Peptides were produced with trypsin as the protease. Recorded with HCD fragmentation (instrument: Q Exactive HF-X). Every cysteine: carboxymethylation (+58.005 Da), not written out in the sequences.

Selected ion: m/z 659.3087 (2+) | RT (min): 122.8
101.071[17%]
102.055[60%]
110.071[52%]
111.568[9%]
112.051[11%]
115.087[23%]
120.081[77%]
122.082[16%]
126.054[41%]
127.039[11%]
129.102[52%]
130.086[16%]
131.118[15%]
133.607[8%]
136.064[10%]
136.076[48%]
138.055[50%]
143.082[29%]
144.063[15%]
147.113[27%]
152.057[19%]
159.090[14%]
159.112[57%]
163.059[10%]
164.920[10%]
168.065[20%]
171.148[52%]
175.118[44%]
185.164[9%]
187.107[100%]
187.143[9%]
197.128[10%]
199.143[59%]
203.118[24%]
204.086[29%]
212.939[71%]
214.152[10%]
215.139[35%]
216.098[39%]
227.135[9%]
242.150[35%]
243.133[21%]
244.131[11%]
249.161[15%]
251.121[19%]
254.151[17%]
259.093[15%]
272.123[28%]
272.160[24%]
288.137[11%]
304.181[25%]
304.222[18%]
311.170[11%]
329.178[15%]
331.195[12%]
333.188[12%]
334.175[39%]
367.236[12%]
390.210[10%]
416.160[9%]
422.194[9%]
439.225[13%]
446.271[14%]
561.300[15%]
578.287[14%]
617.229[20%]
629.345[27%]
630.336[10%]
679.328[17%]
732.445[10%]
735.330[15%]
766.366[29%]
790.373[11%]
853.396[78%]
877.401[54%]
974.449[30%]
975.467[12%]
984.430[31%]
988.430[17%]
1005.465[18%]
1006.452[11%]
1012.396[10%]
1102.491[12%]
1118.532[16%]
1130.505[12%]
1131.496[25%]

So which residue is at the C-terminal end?
R, that is, arginine.

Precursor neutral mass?
The m/z less the proton mass (1.00728), all multiplied by 2, is 1316.603 Da.

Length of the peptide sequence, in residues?
A total of 13 residues.

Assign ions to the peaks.
m/z 120.081: imm(F)
m/z 159.112: a2
m/z 175.118: y1
m/z 187.107: b2
m/z 216.098: internal-GTG
m/z 333.188: y3
m/z 334.175: b3
m/z 390.210: y4
m/z 578.287: y6
m/z 679.328: y7
m/z 766.366: y8
m/z 853.396: y9
m/z 984.430: y10
m/z 1131.496: y11

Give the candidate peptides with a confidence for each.
1. SVFMSSTTSGTGR [99%]

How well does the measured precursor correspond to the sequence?
The mass error is -0.2 ppm, as the calculated m/z is 659.3088.

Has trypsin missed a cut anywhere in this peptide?
The peptide contains none.